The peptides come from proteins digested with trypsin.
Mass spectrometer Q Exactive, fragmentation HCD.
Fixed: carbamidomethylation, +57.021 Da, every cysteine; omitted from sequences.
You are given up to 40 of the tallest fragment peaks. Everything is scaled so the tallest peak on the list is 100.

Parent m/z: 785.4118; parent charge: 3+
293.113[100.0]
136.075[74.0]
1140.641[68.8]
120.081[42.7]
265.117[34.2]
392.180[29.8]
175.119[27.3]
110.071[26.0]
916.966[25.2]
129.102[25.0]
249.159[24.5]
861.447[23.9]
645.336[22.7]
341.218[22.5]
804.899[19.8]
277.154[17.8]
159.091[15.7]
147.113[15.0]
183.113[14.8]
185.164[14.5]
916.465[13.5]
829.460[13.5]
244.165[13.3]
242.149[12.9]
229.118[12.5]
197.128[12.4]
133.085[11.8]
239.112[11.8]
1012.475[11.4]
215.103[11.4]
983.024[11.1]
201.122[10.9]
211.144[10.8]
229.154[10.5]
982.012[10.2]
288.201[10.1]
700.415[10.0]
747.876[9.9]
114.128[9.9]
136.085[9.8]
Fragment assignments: -
Best candidate: no peptide assigned
Measured neutral mass: 2353.214 Da